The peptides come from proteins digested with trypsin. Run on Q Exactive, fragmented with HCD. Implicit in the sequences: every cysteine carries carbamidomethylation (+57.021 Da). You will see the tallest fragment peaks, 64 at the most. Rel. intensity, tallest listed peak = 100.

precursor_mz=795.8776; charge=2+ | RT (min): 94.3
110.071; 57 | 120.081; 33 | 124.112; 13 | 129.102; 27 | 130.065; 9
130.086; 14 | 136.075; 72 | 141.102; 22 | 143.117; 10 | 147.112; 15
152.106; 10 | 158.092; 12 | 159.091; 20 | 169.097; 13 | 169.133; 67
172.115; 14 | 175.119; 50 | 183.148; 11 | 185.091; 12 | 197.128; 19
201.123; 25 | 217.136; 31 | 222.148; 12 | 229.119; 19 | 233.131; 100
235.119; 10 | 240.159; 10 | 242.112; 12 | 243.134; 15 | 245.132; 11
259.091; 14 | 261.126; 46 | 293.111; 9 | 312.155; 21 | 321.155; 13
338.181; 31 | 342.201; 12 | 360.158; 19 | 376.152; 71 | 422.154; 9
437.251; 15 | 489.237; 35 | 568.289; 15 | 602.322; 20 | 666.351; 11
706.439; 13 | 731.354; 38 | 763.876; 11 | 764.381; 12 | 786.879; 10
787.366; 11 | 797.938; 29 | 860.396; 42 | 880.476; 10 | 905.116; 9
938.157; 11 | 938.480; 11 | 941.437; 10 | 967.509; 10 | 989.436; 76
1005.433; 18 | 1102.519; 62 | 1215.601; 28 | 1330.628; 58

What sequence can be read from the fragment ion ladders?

Taking the precursor at m/z 795.8776 with its charge of 2+, we get a neutral mass of 1589.741 Da.

In the y series, reading runs from the C-terminus and begins at water plus a proton (19.018):
y1 175.119: +156.101 = R
y2 338.181: +163.062 = Y
y3 437.251: +99.070 = V
y4 568.289: +131.038 = M
y 989.436: +421.147 = a stretch that the mass alone does not identify
y 1102.519: +113.083 = L/I
y 1215.601: +113.082 = L/I
y 1330.628: +115.027 = D
Remainder from the last y ion to MH+: 260.12 = tentatively L/I + M(+15.99), or P + Y, order unknown

Reading the b ions from the N-terminus, with a proton (1.007) as the start:
b2 261.126: +260.119 = tentatively L/I + M(+15.99), or P + Y, order unknown
b3 376.152: +115.026 = D
b4 489.237: +113.085 = L/I
b5 602.322: +113.085 = L/I
b6 731.354: +129.032 = E
b7 860.396: +129.042 = E

Given the precursor mass, the b ion at 860.396 and the y ion at 568.289 break bonds that are 163.07 apart: Y

These steps get as far as <260.119>DLLEEYMVYR, leaving the gaps open. Each L may be isoleucine.

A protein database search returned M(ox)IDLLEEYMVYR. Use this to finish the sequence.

M(ox)I weighs 260.119, for the gap of 260.119.
Peptide mass: 1589.747 Da (calculated).

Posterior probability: 99%
Fragment ions:
136.075  imm Y
158.092  y1-NH3
175.119  y1
197.128  b2-CH4SO
201.123  ID-CO internal
229.119  ID internal
233.131  a2
243.134  LE internal
259.091  EE internal
261.126  b2
293.111  EY internal
312.155  b3-CH4SO
321.155  y2-NH3
338.181  y2
342.201  IDL internal
376.152  b3
422.154  EEY internal
437.251  y3
489.237  b4
568.289  y4
602.322  b5
731.354  b6
763.876  parent-CH4SO^2
764.381  parent-CH4SO^2+i
786.879  parent-H2O^2
787.366  parent-NH3^2
860.396  b7
989.436  y7
1102.519  y8
1215.601  y9
1330.628  y10